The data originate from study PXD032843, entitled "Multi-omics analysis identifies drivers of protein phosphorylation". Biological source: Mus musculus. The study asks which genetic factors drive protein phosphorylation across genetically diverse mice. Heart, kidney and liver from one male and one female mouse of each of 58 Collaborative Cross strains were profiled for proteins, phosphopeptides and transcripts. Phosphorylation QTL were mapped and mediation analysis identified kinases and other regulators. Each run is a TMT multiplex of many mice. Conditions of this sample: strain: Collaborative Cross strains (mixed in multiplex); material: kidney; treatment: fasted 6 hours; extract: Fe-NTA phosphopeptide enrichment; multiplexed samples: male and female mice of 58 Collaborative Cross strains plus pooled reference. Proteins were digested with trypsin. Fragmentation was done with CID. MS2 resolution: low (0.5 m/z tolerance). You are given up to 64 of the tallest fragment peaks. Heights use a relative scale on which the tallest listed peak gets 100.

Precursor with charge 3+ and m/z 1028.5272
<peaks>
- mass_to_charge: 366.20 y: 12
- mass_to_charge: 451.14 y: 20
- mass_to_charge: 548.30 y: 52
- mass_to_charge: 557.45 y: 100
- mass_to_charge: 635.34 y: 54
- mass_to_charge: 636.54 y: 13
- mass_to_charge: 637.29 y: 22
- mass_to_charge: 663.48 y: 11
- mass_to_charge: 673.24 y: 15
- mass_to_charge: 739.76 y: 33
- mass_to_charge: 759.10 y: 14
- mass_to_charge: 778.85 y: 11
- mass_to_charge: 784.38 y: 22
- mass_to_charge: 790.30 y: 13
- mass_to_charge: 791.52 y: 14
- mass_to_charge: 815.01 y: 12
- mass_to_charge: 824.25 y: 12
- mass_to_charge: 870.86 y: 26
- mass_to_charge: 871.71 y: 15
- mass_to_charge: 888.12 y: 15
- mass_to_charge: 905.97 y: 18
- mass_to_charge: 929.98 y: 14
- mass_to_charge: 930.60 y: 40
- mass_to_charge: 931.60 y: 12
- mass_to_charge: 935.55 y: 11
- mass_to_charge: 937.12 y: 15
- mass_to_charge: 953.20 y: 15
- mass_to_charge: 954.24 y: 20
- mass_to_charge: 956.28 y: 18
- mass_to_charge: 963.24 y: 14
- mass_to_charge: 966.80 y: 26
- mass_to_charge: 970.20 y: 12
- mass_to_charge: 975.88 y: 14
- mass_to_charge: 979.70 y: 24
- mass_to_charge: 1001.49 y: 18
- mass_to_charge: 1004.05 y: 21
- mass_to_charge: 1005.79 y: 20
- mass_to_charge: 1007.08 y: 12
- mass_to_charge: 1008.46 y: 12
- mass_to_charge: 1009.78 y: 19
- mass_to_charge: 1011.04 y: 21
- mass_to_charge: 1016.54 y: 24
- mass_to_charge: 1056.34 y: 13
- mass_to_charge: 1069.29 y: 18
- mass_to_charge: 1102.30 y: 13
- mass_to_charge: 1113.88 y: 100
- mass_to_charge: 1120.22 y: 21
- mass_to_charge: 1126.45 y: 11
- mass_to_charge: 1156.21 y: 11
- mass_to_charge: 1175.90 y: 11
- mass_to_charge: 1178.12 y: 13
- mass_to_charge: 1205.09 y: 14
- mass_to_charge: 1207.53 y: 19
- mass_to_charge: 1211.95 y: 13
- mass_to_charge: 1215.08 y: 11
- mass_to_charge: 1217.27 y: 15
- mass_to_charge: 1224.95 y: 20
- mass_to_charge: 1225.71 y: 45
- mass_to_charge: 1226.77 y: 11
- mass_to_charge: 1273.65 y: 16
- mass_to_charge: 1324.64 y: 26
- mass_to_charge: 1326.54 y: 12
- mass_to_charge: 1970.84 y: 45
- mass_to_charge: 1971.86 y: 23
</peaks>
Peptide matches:
1) (tmtpro)-S(ph)PGLSQATVVTAAGDAC(cam)PPQGVSPK(tmtpro), 0.65
2) (tmtpro)-SPGLS(ph)QATVVTAAGDAC(cam)PPQGVSPK(tmtpro), 0.35
Too few site-determining ions to place the modification firmly.
Fragment matches for the first candidate: 451.14 [y1]; 548.30 [y2]; 635.34 [y3]; 791.52 [y5]; 1016.54 [y7]; 1113.88 [y8]; 557.45 [y8++]; 1273.65 [y9]; 637.29 [y9++]; 759.10 [y12++]; 929.98 [y16++]; 979.70 [y17++]; 954.24 [b6]; 1126.45 [b8]; 1324.64 [b10]; 784.38 [b13++]; 870.86 [b15++]; 905.97 [b16++]; 1970.84 [b17]; 1224.95 [b22++]; 1008.46 [b7-NH3]; 1207.53 [b9-H2O]; 739.76 [b12-H2O++]; 937.12 [b17-H3PO4++]; 1175.90 [b21++ or b22-H3PO4++]; 636.54 [y3 iso1]; 1971.86 [b17 iso1]